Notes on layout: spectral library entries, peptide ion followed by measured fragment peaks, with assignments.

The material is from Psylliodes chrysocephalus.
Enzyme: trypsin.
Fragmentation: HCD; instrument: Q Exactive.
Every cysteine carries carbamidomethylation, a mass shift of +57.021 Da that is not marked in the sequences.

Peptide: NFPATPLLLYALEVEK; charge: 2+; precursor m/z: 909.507
129.102 / 9% <y1-H2O>
130.065 / 10%
130.086 / 4% <y1-NH3>
136.076 / 15% <imm(Y)>
141.102 / 19% <internal-PA-CO>
143.077 / 3%
147.113 / 8% <y1>
159.091 / 8%
169.097 / 58% <internal-PA>
173.094 / 7% <internal-AT>
173.128 / 3%
175.086 / 7%
183.149 / 7% <internal-PL-CO>
185.165 / 8%
199.180 / 3%
200.140 / 6%
201.123 / 3%
211.144 / 11% <internal-PL>
212.102 / 3%
213.160 / 10%
217.097 / 17%
217.133 / 3%
224.138 / 3%
226.119 / 10%
228.133 / 4%
229.154 / 4%
234.124 / 100% <a2>
240.134 / 4%
242.149 / 6%
243.134 / 4% <internal-LE>
252.134 / 21% <internal-PAT-H2O>
254.149 / 3%
258.145 / 6% <y2-H2O>
262.119 / 26% <b2>
270.145 / 85% <internal-PAT>
276.156 / 7% <y2>
283.139 / 4%
294.182 / 6% <internal-TPL-H2O>
302.134 / 19%
305.111 / 4%
312.192 / 3% <internal-TPL>
324.228 / 11% <internal-PLL>
353.217 / 6%
359.171 / 18% <b3>
375.223 / 8% <y3>
384.186 / 3%
399.203 / 3%
413.182 / 5% <b4-NH3>
414.194 / 3%
416.181 / 3%
427.195 / 4%
430.206 / 4% <b4>
437.314 / 9% <internal-PLLL>
442.198 / 3%
480.283 / 6% <internal-PATPL>
486.240 / 4%
496.219 / 3%
503.262 / 6% <a5>
504.266 / 10% <y4>
513.244 / 3% <b5-H2O>
514.232 / 5% <b5-NH3>
519.207 / 3%
531.257 / 9% <b5>
538.357 / 3%
565.370 / 3%
575.362 / 5%
593.369 / 9% <internal-PATPLL>
600.379 / 5% <internal-PLLLY>
617.350 / 10% <y5>
644.383 / 13% <y11²⁺>
671.417 / 9% <internal-PLLLYA>
685.902 / 18% <y12-H2O²⁺>
688.385 / 16% <y6>
694.905 / 9% <y12²⁺>
695.417 / 6%
704.414 / 7%
706.442 / 5%
769.946 / 19% <y14-H2O²⁺>
778.950 / 13% <y14²⁺>
779.454 / 15% <y14²⁺ M+1>
784.501 / 6%
851.450 / 28% <y7>
852.979 / 3%
913.547 / 10%
914.533 / 4%
940.549 / 4%
964.537 / 28% <y8>
971.490 / 5%
1012.613 / 5%
1013.599 / 4%
1077.621 / 16% <y9>
1182.663 / 3%
1183.651 / 4% <b11-H2O>
1190.703 / 7% <y10>
1282.719 / 3%
1287.757 / 80% <y11>
1388.803 / 15% <y12>
1390.791 / 4%
1459.845 / 9% <y13>
1556.895 / 30% <y14>
Probability correct: 0.99